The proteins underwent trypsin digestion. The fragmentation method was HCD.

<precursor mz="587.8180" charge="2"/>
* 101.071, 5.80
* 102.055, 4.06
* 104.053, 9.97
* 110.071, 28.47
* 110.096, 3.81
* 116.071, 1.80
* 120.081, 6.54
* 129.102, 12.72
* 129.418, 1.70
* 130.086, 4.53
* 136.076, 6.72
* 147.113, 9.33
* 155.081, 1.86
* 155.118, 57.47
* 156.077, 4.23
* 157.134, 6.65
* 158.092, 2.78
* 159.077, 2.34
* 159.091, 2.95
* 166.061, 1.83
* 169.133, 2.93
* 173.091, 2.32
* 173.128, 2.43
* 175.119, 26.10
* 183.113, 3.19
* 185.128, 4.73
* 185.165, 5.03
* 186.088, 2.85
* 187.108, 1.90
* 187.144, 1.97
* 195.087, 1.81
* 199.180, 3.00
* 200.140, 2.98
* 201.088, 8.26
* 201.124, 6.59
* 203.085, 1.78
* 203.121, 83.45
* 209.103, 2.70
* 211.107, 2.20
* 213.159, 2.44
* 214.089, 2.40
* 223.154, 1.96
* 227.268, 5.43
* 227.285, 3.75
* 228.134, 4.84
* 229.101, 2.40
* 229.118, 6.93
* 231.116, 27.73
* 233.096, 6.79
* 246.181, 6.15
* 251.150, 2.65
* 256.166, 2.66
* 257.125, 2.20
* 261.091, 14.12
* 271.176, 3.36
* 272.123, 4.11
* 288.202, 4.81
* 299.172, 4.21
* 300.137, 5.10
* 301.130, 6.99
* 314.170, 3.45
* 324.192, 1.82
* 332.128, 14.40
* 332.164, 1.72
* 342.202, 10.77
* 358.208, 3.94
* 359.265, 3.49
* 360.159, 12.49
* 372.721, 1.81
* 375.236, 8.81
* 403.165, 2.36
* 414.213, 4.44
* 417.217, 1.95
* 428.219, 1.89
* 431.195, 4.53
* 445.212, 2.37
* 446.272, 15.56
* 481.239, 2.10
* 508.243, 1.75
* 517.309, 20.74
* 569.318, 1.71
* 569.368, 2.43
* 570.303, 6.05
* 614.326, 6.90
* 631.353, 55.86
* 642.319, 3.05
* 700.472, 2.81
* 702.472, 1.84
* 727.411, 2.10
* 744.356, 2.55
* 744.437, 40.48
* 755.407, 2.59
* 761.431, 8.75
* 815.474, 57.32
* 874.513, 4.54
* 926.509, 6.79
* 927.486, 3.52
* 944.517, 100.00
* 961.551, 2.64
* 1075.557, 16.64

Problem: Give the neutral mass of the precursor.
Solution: From (m/z − 1.00728) × 2 we get 1173.621 Da.

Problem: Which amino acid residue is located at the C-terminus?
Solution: Arginine, written R.

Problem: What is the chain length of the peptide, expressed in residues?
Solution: Residues: 11.

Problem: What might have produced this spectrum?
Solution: VMEALNAASLR - 0.99

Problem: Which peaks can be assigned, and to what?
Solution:
  102.055 imm(E)
  104.053 imm(M)
  157.134 internal AL-CO
  158.092 y1-NH3
  159.077 internal AS
  173.091 internal EA-CO
  173.128 internal SL-CO
  175.119 y1
  183.113 internal SL-H2O
  185.128 internal AL
  186.088 internal NA
  200.140 internal LN-CO
  201.088 internal EA
  201.124 internal SL
  203.121 a2
  228.134 internal LN
  231.116 b2
  233.096 internal ME-CO
  257.125 internal NAA
  261.091 internal ME
  271.176 y2-NH3
  288.202 y2
  299.172 internal ALN
  314.170 internal EAL
  332.128 internal MEA
  332.164 a3
  358.208 y3-NH3
  360.159 b3
  372.721 y7++
  375.236 y3
  431.195 b4
  445.212 internal MEAL
  446.272 y4
  517.309 y5
  614.326 y6-NH3
  631.353 y6
  727.411 y7-NH3
  744.437 y7
  815.474 y8
  926.509 y9-H2O
  927.486 y9-NH3
  944.517 y9
  1075.557 y10

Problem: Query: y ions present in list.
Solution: y1, y2, y3, y4, y5, y6, y7, y8, y9 and y10.